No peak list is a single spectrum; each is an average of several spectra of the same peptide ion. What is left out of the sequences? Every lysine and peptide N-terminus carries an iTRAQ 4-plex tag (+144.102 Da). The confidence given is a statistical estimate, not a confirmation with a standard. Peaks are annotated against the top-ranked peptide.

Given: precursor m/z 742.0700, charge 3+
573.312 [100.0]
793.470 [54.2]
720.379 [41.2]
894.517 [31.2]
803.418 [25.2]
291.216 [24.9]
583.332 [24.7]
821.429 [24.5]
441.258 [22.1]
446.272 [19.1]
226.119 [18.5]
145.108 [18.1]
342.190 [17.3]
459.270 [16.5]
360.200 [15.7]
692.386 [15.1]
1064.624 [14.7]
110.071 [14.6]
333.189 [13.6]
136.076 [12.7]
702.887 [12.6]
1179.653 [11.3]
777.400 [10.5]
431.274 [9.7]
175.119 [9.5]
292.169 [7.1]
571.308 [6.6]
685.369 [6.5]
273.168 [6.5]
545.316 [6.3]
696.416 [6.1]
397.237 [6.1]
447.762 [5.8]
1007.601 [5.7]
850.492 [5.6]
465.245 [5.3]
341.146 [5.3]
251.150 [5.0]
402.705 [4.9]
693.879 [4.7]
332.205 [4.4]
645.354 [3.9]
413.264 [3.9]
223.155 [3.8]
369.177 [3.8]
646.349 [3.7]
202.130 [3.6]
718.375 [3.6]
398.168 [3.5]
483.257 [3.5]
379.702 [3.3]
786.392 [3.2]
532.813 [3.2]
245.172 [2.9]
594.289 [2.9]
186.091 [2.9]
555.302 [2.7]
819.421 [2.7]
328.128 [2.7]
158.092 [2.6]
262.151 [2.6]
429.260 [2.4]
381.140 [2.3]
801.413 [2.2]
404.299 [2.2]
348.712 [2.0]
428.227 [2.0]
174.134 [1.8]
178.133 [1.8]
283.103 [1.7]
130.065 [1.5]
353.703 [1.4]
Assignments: y1 +R at 175.119 | y2 +S at 262.151 | y3 +A at 333.189 | y4 +I at 446.272 | y5 +H at 583.332 | y5++ at 292.169 | y6 +L at 696.416 | y6++ at 348.712 | y7 +P at 793.470 | y7++ at 397.237 | y8 +T at 894.517 | y8++ at 447.762 | y9 +I at 1007.601 | y10 +G at 1064.624 | y10++ at 532.813 | b1 +G at 202.130 | b2 +A at 273.168 | b3 +S at 360.200 | b4 +V at 459.270 | b5 +N at 573.312 | b6 +F at 720.379 | b7 +T at 821.429 | y1-NH3 at 158.092 | y12-NH3++ at 645.354 | y13-NH3++ at 693.879 | b3-H2O at 342.190 | b4-H2O at 441.258 | b5-H2O at 555.302 | b7-H2O at 803.418 | a1 at 174.134 | a2 at 245.172 | a3 at 332.205 | a4 at 431.274 | a5 at 545.316 | a6 at 692.386 | int. LH-CO at 223.155 | int. PQ at 226.119 | int. LH at 251.150 | imm(H) at 110.071 | cleaved tag at 145.108
Best match: GASVNFTPQNGITPLHIASR
Probability: 0.99
Also possible: none
Monoisotopic mass: 2223.1882 Da
Intensity explained: 78%
Backbone bonds with an ion: 17 of 19
Order not fixed by the main ion series: P8-N10

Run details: Material from Plasmodium falciparum was analysed. Which fragmentation method? HCD.